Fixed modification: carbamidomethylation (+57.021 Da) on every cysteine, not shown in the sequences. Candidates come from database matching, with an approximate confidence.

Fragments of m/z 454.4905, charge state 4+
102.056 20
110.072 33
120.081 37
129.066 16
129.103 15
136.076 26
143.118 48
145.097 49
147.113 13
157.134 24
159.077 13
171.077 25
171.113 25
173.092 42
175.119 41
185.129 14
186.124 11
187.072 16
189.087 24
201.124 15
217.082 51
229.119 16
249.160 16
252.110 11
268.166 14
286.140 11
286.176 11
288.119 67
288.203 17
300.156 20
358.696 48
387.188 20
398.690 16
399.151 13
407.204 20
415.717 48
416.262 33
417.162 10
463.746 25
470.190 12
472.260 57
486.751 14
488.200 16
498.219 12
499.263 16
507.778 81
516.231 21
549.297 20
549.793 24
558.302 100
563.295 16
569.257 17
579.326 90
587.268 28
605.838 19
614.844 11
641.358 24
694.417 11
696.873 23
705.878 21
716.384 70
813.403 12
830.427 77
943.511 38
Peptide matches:
* TDAVEALTALNHYQIR (confidence 99%)
Mods: none
Theoretical neutral mass: 1813.9323 Da
Explained intensity: 85%
Bonds covered: 14 of 15
Source protein: Heterogeneous nuclear ribonucleoprotein L-like (HNRNPLL, Q8WVV9)
Position in protein: 507-522
Ion assignments: 175.119 (y1) | 288.203 (y2) | 416.262 (y3) | 579.326 (y4) | 716.384 (y5) | 358.696 (y5(2+)) | 830.427 (y6) | 415.717 (y6(2+)) | 943.511 (y7) | 472.260 (y7(2+)) | 507.778 (y8(2+)) | 558.302 (y9(2+)) | 614.844 (y10(2+)) | 217.082 (b2) | 288.119 (b3) | 387.188 (b4) | 516.231 (b5) | 587.268 (b6) | 813.403 (y6-NH3) | 407.204 (y6-NH3(2+)) | 463.746 (y7-NH3(2+)) | 499.263 (y8-NH3(2+)) | 549.297 (y9-H2O(2+)) | 549.793 (y9-NH3(2+)) | 605.838 (y10-H2O(2+)) | 641.358 (y11-H2O(2+)) | 705.878 (y12-H2O(2+)) | 498.219 (b5-H2O) | 569.257 (b6-H2O) | 189.087 (a2) | 143.118 (internal AV-CO) | 145.097 (internal TA-CO) | 157.134 (internal AL-CO) | 159.077 (internal DA-CO) | 171.113 (internal AV) | 173.092 (internal TA) | 185.129 (internal AL) | 187.072 (internal DA) | 201.124 (internal VE-CO) | 229.119 (internal VE) | 252.110 (internal NH) | 268.166 (internal ALT-H2O) | 286.140 (internal DAV) | 286.176 (internal ALT) | 300.156 (internal AVE) | 102.056 (imm(E)) | 110.072 (imm(H)) | 136.076 (imm(Y))

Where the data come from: Sampled organism(s): Homo sapiens. Sample details: material: kidney tissue; method: LC-MS/MS, Q Exactive HF. The proteins were cleaved with trypsin. For these spectra the fragmentation method was HCD.